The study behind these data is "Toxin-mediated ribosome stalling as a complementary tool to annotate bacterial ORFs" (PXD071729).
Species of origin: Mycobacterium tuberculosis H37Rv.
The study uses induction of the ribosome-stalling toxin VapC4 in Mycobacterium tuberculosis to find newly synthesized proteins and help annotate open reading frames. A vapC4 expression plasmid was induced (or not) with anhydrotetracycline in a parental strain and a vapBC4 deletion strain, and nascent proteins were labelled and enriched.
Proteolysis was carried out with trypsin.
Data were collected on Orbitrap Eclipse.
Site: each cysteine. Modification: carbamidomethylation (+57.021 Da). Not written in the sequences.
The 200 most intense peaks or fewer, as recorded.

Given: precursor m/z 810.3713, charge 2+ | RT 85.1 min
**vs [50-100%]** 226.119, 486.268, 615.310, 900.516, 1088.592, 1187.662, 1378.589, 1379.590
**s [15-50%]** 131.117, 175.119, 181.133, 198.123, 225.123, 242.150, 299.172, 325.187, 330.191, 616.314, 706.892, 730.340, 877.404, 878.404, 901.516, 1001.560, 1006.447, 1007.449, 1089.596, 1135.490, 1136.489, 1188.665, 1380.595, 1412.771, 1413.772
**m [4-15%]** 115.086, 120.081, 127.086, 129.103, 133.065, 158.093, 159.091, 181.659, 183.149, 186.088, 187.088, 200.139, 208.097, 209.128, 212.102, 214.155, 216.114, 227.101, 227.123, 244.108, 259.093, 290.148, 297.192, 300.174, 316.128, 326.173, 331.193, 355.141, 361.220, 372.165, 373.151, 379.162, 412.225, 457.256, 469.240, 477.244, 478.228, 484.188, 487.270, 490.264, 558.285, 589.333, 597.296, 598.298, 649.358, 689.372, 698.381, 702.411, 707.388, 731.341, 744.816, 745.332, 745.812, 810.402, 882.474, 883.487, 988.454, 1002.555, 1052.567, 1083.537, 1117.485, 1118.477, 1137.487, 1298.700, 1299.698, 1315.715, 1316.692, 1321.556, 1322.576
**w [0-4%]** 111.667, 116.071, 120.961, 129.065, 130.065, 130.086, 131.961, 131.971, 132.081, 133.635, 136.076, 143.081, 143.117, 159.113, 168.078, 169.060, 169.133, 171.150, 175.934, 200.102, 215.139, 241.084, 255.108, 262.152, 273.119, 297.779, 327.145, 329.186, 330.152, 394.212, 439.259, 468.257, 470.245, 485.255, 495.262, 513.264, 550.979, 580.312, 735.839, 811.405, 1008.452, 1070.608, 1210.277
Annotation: 175.119 is y1 +R; 290.148 is y2 +D; 486.268 is y4 +PV; 615.310 is y5 +E; 730.340 is y6 +D; 877.404 is y7 +F; 1006.447 is y8 +E; 1135.490 is y9 +E; 1321.556 is y10 +W; 1378.589 is y11 +G; 242.150 is b2 +IQ; 299.172 is b3 +G; 485.255 is b4 +W; 158.093 is y1-NH3; 273.119 is y2-NH3; 468.257 is y4-H2O; 469.240 is y4-NH3; 597.296 is y5-H2O; 1117.485 is y9-H2O; 744.816 is y12-H2O²⁺; 225.123 is b2-NH3; 214.155 is a2; 457.256 is a4; 326.173 is EPV internal; 355.141 is GWE-H2O internal; 372.165 is QGW internal; 373.151 is GWE internal; 120.081 is immonium F; 159.091 is immonium W; 300.174 is b3 isotope; 470.245 is y4-NH3 isotope; 487.270 is y4 isotope; 598.298 is y5-H2O isotope; 616.314 is y5 isotope; 731.341 is y6 isotope; 878.404 is y7 isotope; 1007.449 is y8 isotope; 1008.452 is y8 2nd isotope; 1136.489 is y9 isotope; 1137.487 is y9 2nd isotope; 1379.590 is y11 isotope; 1380.595 is y11 2nd isotope
Proposed peptides: {"IQGWEEFDEPVDR": 0.99}
Formula: C72H102N18O25
Calculated mass: 1618.7264 Da
Error: +1.0 ppm
Explained intensity: 40%
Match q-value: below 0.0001
From protein: Cyclopropane mycolic acid synthase 2 (cmaA2, P9WPB5)
Protein positions: 128-140
Organism: Mycobacterium tuberculosis
Precursor neutral mass: 1618.728 Da
Order not shown by the fragments: I1-Q2, P10-V11